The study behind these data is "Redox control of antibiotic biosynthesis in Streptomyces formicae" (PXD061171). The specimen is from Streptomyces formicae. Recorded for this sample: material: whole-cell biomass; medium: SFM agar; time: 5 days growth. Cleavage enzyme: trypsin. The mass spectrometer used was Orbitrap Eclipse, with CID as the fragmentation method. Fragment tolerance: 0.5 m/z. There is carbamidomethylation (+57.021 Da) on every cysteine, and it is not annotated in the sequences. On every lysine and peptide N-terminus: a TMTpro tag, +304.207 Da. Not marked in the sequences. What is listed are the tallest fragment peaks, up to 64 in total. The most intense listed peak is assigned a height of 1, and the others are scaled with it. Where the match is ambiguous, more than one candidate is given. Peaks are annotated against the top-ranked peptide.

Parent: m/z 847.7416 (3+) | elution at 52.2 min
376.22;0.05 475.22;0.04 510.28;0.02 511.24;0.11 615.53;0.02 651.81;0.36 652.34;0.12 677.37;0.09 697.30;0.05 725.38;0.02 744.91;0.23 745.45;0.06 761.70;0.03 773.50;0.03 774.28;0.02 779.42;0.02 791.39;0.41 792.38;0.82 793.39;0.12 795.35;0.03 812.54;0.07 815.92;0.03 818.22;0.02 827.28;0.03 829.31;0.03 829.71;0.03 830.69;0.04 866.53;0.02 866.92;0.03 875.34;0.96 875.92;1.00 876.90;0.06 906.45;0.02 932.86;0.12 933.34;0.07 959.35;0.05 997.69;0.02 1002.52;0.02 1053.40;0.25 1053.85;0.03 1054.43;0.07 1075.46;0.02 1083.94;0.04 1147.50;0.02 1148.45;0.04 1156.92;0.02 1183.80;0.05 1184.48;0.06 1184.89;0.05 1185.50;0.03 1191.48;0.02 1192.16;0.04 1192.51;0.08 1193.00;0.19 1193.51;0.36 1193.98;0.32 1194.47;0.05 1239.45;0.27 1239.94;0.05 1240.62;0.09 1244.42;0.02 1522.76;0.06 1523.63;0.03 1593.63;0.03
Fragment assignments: 376.22: b1, 475.22: b2, 510.28: b7 2+, 651.81: b10 2+, 677.37: b4, 744.91: b12 2+, 791.39: y9, 792.38: b5, 793.39: b5 isotope, 875.34: y18 2+, 906.45: y10, 932.86: y19 2+, 1002.52: b7-NH3, 1053.40: y11, 1148.45: b21 2+, 1239.45: y13, 1522.76: y16, 1523.63: y16 isotope
Plausible peptides:
  AVSDDARPADADFDGSGGSLSAR, 99%
Modified residues: only the fixed ones; Calculated mass: 2540.2064 Da; Share of listed intensity explained: 52%; Bond coverage: 10 of 22; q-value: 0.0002; Protein: Acylhydrolase (KY5_6656c, A0A291QJN2); Neutral mass: 2540.203 Da